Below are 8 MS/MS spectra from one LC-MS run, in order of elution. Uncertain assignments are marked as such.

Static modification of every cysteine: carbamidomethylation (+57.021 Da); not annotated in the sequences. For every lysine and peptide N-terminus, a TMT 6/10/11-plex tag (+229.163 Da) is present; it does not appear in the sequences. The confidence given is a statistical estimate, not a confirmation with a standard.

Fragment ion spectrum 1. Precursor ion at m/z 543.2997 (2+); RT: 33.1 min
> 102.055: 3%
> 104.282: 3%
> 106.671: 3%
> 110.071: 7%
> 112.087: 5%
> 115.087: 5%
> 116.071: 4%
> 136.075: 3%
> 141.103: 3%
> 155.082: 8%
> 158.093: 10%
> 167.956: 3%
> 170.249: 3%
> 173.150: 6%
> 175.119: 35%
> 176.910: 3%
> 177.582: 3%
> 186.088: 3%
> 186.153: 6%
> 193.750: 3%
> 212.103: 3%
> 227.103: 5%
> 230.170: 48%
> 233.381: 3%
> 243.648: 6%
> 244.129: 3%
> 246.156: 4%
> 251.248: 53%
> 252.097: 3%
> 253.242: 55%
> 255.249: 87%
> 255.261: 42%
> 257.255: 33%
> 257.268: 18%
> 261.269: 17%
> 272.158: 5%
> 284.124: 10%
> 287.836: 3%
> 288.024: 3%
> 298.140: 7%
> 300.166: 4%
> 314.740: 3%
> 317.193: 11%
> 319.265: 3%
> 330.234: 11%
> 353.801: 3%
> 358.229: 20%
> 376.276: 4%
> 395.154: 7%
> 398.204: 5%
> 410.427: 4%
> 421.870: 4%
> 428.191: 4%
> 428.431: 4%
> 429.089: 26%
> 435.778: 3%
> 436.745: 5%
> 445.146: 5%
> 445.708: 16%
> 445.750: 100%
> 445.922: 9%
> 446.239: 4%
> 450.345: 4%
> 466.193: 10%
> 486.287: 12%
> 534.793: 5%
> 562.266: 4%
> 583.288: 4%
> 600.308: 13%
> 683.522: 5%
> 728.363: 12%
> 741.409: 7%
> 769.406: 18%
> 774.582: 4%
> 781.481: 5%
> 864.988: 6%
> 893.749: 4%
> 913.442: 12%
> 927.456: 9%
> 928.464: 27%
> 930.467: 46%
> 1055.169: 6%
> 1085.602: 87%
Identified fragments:
- 102.055: imm E
- 112.087: imm R-NH3
- 158.093: y1-NH3
- 175.119: y1
- 230.170: tag ion
- 246.156: y2
- 300.166: y3-NH3
- 317.193: y3
- 330.234: a1
- 358.229: b1
- 446.239: y4
- 486.287: b2
- 583.288: y6-NH3
- 600.308: y6
- 728.363: y7
- 741.409: a5
- 769.406: b5
Top candidate: QQGPEAAR (good, 85%)
Explained intensity: 21%; Neutral mass: 1084.585 Da; Residues whose order the peaks leave open: G3-P4

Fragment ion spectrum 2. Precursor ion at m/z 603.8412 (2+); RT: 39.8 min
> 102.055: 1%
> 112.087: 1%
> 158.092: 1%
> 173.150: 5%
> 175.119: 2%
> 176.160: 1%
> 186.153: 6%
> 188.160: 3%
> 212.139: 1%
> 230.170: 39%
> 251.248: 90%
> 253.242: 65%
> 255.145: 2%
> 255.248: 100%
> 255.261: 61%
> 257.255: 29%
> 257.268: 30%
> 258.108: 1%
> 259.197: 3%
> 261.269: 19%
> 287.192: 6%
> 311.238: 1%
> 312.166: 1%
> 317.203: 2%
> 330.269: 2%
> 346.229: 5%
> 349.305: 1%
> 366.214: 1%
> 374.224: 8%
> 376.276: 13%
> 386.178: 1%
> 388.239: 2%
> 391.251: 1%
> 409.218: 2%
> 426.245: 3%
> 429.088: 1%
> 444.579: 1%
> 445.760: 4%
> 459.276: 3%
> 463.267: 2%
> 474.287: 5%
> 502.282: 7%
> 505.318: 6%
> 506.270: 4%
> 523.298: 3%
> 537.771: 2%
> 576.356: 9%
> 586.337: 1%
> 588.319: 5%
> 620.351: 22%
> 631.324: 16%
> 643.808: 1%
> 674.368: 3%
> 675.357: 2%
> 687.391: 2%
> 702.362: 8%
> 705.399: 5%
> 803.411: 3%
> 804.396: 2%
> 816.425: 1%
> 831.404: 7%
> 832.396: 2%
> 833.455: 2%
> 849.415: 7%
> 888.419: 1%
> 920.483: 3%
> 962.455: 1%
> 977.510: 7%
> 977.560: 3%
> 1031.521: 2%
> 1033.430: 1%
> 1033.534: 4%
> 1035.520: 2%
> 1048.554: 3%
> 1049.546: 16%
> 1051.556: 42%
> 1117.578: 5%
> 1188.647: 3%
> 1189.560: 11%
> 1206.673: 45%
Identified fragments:
- 102.055: imm E
- 230.170: tag ion
- 259.197: a1
- 287.192: b1
- 346.229: a2
- 374.224: b2
- 376.276: y1
- 474.287: a3
- 502.282: b3
- 505.318: y2
- 576.356: y3
- 631.324: b4
- 674.368: a5
- 687.391: y4-H2O
- 702.362: b5
- 705.399: y4
- 803.411: a6
- 816.425: y5-NH3
- 831.404: b6
- 833.455: y5
- 920.483: y6
- 1206.673: precursor
Top candidate: GSQEAEK (good, 85%)
Explained intensity: 25%; Neutral mass: 1205.668 Da; Residues whose order the peaks leave open: none
Likely interfering peptide: SAAESEGGRDPPPGPR [z=3] - y1 175.119, b2 388.239, y4 426.245, b3 459.276, y5 523.298, b4 588.319, y6 620.351, b6 804.396, b10 1189.560

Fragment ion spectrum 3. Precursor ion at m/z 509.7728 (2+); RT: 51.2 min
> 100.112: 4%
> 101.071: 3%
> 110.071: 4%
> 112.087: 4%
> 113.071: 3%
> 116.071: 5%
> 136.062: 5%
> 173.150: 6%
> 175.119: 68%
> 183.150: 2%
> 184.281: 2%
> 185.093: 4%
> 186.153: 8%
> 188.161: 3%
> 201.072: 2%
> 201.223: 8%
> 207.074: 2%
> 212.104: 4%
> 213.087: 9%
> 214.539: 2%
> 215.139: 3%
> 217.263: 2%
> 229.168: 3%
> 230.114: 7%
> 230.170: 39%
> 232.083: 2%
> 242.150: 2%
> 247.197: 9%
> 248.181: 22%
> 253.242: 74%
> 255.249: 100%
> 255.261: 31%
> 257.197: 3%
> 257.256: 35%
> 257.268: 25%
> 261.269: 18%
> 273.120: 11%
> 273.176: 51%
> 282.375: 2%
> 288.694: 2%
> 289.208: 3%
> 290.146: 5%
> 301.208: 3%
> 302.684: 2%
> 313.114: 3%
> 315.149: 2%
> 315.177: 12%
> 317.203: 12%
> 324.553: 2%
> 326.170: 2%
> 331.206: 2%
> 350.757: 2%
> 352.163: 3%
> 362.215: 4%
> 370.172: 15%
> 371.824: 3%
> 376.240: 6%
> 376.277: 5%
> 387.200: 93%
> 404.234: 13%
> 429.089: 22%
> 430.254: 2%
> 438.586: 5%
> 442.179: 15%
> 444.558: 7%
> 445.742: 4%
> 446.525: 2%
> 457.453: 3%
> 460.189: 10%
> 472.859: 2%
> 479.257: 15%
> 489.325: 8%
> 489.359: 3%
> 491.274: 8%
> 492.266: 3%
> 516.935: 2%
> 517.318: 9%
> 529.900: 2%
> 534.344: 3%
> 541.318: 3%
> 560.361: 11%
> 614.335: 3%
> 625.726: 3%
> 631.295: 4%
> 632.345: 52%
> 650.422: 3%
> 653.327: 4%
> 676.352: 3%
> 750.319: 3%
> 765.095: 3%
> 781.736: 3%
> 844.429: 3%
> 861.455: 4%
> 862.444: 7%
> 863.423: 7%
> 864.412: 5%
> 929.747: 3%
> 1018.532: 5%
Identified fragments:
- 112.087: imm R-NH3
- 175.119: y1
- 230.170: tag ion
- 273.120: y2-NH3
- 289.208: a1
- 290.146: y2
- 317.203: b1
- 326.170: internal LDP
- 370.172: y3-NH3
- 376.240: a2
- 387.200: y3
- 404.234: b2
- 489.325: a3
- 517.318: b3
- 614.335: b4-H2O
- 632.345: b4
- 844.429: b6
- 1018.532: precursor
Top candidate: SSLDPDR (fair, 65%)
Neutral mass: 1017.531 Da

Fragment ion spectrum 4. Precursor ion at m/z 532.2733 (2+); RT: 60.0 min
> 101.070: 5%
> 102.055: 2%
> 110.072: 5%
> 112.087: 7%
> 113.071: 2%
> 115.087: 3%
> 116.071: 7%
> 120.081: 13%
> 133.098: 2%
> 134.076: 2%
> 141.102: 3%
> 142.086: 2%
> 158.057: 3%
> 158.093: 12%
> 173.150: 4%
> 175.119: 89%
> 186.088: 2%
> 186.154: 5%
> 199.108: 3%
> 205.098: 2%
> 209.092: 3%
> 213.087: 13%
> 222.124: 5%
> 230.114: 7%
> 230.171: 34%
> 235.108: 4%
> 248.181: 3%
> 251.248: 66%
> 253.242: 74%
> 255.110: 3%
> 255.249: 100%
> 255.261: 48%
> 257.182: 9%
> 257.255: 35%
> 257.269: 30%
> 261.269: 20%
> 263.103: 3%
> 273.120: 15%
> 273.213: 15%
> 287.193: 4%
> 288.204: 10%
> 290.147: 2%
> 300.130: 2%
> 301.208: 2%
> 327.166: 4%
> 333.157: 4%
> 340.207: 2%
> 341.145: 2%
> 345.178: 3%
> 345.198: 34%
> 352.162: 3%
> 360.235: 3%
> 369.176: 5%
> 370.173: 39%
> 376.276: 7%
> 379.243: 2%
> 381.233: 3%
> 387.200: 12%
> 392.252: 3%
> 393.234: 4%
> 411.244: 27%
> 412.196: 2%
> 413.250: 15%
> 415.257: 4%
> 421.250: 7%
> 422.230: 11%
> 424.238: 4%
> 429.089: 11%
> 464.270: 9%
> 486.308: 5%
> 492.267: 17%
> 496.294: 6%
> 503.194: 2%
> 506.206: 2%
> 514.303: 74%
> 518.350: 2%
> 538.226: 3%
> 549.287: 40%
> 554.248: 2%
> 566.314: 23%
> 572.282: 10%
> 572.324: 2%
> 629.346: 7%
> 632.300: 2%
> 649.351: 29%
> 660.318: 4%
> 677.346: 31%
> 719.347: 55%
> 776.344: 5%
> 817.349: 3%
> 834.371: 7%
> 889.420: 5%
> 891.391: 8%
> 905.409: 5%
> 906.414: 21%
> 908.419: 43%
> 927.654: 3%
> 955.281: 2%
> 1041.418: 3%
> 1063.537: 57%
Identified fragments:
- 101.070: imm Q
- 112.087: imm R-NH3
- 120.081: imm F
- 158.093: y1-NH3
- 175.119: y1
- 230.171: tag ion
- 273.120: y2-NH3
- 290.147: y2
- 333.157: internal FGQ
- 341.145: internal QPD
- 345.198: b1
- 370.173: y3-NH3
- 387.200: y3
- 464.270: a2
- 492.267: b2
- 549.287: b3
- 572.282: y5
- 649.351: a4
- 660.318: b4-NH3
- 677.346: b4
- 719.347: y6
- 889.420: b6
- 1063.537: precursor
Top candidate: DFGQPDR (fair, 80%)
Neutral mass: 1062.532 Da

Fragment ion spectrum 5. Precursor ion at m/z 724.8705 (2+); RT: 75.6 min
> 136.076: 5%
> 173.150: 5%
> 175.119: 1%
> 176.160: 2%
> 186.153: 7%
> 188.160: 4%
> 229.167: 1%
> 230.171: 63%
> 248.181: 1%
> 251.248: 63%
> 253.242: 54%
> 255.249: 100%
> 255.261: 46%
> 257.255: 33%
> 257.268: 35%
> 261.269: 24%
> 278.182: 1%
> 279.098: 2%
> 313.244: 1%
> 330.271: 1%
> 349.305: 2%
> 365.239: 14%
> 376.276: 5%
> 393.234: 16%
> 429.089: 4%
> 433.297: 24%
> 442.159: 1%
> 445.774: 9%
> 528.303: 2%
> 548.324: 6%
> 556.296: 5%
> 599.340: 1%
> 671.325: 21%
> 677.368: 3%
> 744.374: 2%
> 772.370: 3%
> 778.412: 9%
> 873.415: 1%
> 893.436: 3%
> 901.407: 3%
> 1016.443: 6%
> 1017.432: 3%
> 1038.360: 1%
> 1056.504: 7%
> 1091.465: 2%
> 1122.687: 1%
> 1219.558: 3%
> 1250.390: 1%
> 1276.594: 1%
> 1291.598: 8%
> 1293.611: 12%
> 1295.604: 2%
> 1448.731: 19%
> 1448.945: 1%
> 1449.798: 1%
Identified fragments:
- 136.076: imm Y
- 175.119: y1
- 230.171: tag ion
- 365.239: a1
- 393.234: b1
- 548.324: y4
- 677.368: y5
- 744.374: a4
- 772.370: b4
- 873.415: a5
- 901.407: b5
- 1056.504: y8
- 1448.731: precursor
Top candidate: YSEYELIM[Oxidation]R (tentative, 45%)
Neutral mass: 1447.726 Da

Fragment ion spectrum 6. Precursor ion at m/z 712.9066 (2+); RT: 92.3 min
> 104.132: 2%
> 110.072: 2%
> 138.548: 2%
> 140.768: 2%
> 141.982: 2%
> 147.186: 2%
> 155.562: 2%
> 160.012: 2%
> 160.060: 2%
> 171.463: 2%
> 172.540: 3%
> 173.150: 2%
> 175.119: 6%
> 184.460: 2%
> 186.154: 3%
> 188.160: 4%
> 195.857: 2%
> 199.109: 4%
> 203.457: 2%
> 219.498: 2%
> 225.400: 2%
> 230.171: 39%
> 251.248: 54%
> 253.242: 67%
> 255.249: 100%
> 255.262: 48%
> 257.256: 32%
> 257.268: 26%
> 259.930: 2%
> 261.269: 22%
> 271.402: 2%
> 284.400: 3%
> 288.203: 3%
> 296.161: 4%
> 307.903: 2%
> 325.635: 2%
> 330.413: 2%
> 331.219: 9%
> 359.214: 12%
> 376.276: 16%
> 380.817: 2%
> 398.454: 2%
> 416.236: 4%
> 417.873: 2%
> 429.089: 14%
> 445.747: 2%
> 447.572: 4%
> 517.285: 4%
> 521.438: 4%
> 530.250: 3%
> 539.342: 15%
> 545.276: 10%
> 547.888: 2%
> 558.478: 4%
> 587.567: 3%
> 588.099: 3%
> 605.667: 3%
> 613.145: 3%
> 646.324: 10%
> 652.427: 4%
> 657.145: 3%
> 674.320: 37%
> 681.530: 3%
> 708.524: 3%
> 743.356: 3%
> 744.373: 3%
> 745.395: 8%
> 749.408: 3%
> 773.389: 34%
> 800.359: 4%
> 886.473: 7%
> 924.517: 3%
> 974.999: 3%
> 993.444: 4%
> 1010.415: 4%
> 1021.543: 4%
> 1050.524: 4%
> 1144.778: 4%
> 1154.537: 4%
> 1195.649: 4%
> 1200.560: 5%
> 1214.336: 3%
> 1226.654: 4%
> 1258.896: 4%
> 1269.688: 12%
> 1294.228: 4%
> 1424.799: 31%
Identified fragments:
- 230.171: tag ion
- 331.219: a1
- 359.214: b1
- 376.276: y1
- 416.236: b2
- 517.285: a3
- 539.342: y2
- 545.276: b3
- 646.324: a4
- 652.427: y3
- 674.320: b4
- 745.395: a5
- 773.389: b5
- 886.473: b6
- 1424.799: precursor
Top candidate: EGEEVLYK (good, 90%)
Explained intensity: 30%; Source protein: Dynein, cytoplasmic 1, heavy chain 1 (A0A3Q2D1J2); Neutral mass: 1423.799 Da; Residues whose order the peaks leave open: none

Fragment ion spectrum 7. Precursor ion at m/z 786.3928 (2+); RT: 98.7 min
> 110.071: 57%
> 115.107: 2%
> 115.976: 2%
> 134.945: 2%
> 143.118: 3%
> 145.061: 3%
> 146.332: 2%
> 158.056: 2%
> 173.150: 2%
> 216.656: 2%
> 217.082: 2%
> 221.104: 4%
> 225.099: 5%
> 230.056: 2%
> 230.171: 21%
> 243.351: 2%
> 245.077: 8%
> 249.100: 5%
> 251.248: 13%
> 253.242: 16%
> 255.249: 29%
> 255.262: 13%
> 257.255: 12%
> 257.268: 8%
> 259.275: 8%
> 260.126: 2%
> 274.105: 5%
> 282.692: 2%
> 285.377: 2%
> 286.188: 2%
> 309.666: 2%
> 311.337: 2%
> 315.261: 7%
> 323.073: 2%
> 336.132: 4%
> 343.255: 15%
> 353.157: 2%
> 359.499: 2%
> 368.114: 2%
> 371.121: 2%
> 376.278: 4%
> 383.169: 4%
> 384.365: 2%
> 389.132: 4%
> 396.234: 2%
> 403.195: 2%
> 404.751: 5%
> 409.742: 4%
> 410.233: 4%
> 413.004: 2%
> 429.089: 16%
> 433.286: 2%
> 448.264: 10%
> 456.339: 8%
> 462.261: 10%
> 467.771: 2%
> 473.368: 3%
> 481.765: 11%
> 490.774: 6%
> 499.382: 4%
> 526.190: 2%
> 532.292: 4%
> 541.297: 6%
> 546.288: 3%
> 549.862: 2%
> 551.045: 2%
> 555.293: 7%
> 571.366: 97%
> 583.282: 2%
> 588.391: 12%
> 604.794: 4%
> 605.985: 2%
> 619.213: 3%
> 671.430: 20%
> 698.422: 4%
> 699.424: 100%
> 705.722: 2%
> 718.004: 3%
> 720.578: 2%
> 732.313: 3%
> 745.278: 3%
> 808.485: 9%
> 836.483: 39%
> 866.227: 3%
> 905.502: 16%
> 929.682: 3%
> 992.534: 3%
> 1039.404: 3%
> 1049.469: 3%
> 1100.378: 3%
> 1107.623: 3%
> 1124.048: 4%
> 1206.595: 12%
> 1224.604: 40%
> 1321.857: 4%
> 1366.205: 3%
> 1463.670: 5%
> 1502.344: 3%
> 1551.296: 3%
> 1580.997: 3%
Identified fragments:
- 110.071: imm H
- 145.061: internal SG
- 217.082: internal ED-CO
- 225.099: internal HS
- 230.171: tag ion
- 245.077: internal ED
- 274.105: internal SGE
- 315.261: a1
- 343.255: b1
- 353.157: internal QHS
- 389.132: internal SGED
- 456.339: b2
- 462.261: b6^2+
- 481.765: b7-H2O^2+
- 490.774: b7^2+
- 546.288: b8-H2O^2+
- 555.293: b8^2+
- 571.366: b3
- 671.430: a4
- 699.424: b4
- 808.485: a5
- 836.483: b5
- 905.502: b6-H2O
- 1206.595: b9-H2O
- 1224.604: b9
Top candidate: LLDQHSGEDELS (good, 85%)
Explained intensity: 61%; Source protein: Adapter molecule crk (A0A3Q2CZZ9); Neutral mass: 1570.771 Da; Residues whose order the peaks leave open: E10-S12

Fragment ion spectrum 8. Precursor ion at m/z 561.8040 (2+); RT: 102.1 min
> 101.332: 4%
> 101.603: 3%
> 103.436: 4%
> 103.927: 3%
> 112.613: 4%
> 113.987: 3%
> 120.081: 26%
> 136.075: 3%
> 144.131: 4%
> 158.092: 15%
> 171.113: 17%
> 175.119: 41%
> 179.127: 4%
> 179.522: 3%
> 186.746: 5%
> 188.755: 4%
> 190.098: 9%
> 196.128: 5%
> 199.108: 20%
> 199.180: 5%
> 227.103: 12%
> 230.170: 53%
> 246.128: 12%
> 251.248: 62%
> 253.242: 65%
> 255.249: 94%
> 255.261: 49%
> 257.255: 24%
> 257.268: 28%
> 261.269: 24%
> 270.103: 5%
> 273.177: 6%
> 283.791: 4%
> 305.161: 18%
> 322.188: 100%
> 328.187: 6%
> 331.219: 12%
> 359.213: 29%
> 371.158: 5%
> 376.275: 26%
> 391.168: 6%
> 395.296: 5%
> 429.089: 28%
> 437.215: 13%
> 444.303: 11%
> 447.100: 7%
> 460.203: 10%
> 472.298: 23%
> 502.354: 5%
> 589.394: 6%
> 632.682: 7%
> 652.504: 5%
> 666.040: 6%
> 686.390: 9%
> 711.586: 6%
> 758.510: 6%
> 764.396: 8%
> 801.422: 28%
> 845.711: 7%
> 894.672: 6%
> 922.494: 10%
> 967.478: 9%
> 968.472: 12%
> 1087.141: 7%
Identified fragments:
- 120.081: imm F
- 158.092: y1-NH3
- 175.119: y1
- 230.170: tag ion
- 305.161: y2-NH3
- 322.188: y2
- 328.187: internal LVD
- 331.219: a1
- 359.213: b1
- 437.215: y3
- 444.303: a2
- 472.298: b2
- 686.390: b4
- 764.396: y6
- 801.422: b5
Top candidate: ELVDDFR (tentative, 60%)
Neutral mass: 1121.593 Da

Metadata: organism=Cyprinodon variegatus. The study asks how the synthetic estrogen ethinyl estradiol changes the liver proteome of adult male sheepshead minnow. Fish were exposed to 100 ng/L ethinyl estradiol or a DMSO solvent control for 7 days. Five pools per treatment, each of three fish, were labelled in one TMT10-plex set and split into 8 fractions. Recorded for this sample: run type: fraction series; material: liver; sex: male; TMT mix: 5 ethinyl estradiol 100 ng/L pools and 5 solvent control (DMSO) pools; time: 7 days exposure. Peptides were produced with trypsin as the protease. The mass spectrometer was LTQ Orbitrap Elite.